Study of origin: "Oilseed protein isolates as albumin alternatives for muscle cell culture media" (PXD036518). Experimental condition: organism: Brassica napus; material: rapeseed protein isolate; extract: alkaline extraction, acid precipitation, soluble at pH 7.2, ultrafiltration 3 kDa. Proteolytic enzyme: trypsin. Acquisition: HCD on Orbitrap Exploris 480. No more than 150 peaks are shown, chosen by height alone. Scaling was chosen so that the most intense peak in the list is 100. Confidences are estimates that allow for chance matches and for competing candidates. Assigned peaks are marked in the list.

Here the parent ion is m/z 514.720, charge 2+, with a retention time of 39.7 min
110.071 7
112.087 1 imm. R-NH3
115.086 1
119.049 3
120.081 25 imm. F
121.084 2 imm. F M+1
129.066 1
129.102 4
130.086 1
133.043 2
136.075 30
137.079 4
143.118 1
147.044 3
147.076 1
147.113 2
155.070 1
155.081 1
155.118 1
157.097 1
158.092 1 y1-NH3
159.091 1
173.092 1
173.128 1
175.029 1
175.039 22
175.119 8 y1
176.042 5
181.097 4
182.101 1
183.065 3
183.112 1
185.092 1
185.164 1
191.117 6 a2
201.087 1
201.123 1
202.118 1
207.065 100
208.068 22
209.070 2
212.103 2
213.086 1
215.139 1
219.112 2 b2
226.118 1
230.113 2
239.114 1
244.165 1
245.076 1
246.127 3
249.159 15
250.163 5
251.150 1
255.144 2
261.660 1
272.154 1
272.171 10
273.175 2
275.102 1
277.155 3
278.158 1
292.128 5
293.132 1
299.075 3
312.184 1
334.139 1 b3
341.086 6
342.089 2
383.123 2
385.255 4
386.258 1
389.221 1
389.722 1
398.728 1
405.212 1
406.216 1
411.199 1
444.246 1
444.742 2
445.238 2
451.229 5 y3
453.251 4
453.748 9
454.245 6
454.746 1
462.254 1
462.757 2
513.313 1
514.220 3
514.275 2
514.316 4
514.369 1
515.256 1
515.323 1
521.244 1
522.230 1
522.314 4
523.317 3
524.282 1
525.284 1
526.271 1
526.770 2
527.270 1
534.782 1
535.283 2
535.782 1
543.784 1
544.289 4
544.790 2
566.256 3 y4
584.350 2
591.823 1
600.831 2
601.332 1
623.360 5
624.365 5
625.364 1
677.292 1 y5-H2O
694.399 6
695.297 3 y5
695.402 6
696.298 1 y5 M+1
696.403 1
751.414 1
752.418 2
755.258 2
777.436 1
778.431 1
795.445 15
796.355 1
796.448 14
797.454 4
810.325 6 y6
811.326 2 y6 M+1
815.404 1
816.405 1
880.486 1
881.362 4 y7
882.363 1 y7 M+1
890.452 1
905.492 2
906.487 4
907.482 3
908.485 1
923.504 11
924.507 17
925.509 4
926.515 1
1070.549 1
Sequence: FADEN[+0.9840]FER (90%)
PTMs: deamidation on N5
Theoretical neutral mass: 1027.4247 Da
Protein match: Peptidyl-prolyl cis-trans isomerase (BnaC03g60160D, A0A078DMP0)
Position in protein: 90-97
Taxon: Brassica napus